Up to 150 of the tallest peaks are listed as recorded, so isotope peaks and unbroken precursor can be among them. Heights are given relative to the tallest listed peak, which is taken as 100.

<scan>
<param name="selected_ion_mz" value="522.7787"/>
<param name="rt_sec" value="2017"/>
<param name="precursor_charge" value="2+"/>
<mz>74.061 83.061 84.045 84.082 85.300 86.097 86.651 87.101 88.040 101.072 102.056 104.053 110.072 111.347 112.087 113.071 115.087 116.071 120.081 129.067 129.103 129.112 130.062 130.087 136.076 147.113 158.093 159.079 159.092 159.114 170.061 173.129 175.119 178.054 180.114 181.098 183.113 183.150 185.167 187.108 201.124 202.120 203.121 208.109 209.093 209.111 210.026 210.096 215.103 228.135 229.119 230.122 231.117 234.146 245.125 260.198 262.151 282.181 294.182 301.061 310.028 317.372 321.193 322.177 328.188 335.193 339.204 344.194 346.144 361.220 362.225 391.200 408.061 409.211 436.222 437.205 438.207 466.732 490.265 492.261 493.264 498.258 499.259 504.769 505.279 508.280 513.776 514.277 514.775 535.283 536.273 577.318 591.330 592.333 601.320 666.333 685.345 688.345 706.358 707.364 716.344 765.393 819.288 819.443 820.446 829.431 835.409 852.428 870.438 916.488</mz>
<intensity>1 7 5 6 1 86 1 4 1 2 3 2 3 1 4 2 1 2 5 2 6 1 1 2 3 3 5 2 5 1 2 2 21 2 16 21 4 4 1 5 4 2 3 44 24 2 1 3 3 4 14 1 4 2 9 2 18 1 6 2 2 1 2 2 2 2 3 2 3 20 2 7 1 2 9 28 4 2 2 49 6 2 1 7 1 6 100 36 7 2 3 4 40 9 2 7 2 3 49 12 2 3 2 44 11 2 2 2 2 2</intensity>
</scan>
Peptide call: QPIDVMVSR
Probability correct: 0.99
Modified residues: none
Elemental formula: C44H77N13O14S
Error: -0.5 ppm
Bond coverage: 8 of 8
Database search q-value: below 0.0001
Species: Gibberella zeae
Neutral mass: 1043.543 Da
Order not shown by the fragments: none
Fragment annotation: 175.12 is y_1 +R; 262.15 is y_2 +S; 361.22 is y_3 +V; 492.26 is y_4 +M; 591.33 is y_5 +V; 706.36 is y_6 +D; 819.44 is y_7 +I; 916.49 is y_8 +P; 339.20 is b_3 +QPI; 870.44 is b_8; 158.09 is y_1-NH3; 245.13 is y_2-NH3; 344.19 is y_3-NH3; 688.35 is y_6-H2O; 208.11 is b_2-H2O; 209.09 is b_2-NH3; 321.19 is b_3-H2O; 322.18 is b_3-NH3; 436.22 is b_4-H2O; 437.21 is b_4-NH3; 536.27 is b_5-NH3; 666.33 is b_6-H2O; 765.39 is b_7-H2O; 852.43 is b_8-H2O; 101.07 is a_1; 513.78 is prec-H2O++; 159.11 is int VS-CO; 187.11 is int VS; 201.12 is int ID-CO; 203.12 is int VM-CO; 215.10 is int DV; 229.12 is int ID; 231.12 is int VM; 328.19 is int IDV; 346.14 is int DVM; 84.05 is immonium Q-NH3; 86.10 is immonium L/I; 88.04 is immonium D; 104.05 is immonium M; 112.09 is immonium R-NH3; 129.11 is immonium R; 87.10 is immonium L/I isotope; 209.11 is b_2-H2O isotope; 210.10 is b_2-NH3 isotope; 230.12 is int ID isotope; 362.23 is y_3 isotope; 438.21 is b_4-NH3 isotope; 493.26 is y_4 isotope; 514.28 is prec-H2O++ isotope; 514.78 is prec-H2O++ 2nd isotope; 592.33 is y_5 isotope; 707.36 is y_6 isotope; 820.45 is y_7 isotope

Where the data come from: Sample from Fusarium graminearum. Sample details: extract: stress granule-enriched fraction. The protease here was trypsin. Mass spectrometer used: Q Exactive.